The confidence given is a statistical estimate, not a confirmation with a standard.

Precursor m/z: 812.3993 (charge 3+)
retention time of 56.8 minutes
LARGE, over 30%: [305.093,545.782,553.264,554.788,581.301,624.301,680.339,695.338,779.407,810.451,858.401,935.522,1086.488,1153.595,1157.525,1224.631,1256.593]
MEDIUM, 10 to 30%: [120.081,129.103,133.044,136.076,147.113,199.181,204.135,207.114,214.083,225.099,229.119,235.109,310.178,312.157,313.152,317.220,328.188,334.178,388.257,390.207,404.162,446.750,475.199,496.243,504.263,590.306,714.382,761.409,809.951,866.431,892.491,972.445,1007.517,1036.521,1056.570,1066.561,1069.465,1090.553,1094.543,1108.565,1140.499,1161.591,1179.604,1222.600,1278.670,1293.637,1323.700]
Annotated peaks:
  147.113 y1 +K
  310.178 y2 +Y
  496.243 y4 +GE
  553.264 y5 +G
  624.301 y6 +A
  695.338 y7 +A
  858.401 y8 +Y
  972.445 y9 +N
  1086.488 y10 +N
  1157.525 y11 +A
  1256.593 y12 +V
  225.099 b2 +SH
  680.339 b7
  779.407 b8 +V
  390.207 b8^2
  892.491 b9 +L
  446.750 b9^2
  1007.517 b10 +D
  504.263 b10^2
  1108.565 b11 +T
  554.788 b11^2
  1179.604 b12 +A
  590.306 b12^2
  1278.670 b13 +V
  129.103 y1-H2O
  1069.465 y10-NH3
  1140.499 y11-NH3
  1090.553 b11-H2O
  545.782 b11-H2O^2
  1161.591 b12-H2O
  581.301 b12-H2O^2
  207.114 YA-CO internal
  229.119 LD internal
  235.109 YA internal
  328.188 VLD internal
  136.076 Y immonium
Putative peptide: SHGLDAVVLDTAVANNYAAGGEYK (0.99)
PTMs: none
Molecular formula: C106H163N29O37
Calculated mass: 2434.1765 Da
Precursor error: -0.2 ppm

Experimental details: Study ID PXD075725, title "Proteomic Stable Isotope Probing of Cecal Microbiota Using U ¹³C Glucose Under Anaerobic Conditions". Proteins extracted from anaerobic cultures, FASP trypsin digestion (30 kDa filters), desalted; 1 µg peptides on XSelect CSH C18 nanoLC, 90 min gradient, Orbitrap Fusion DDA, HCD MS2 at 30,000 resolution, 5 m/z isolation window. Experimental condition: organism: mouse cecal microbiota; treatment: 100% U-13C glucose labelling; medium: deoxygenated M9 medium with 0.3 g/L sodium thioglycolate; setting: anaerobic incubation. The sample was digested using trypsin. Run on Orbitrap Fusion Lumos, fragmented with HCD.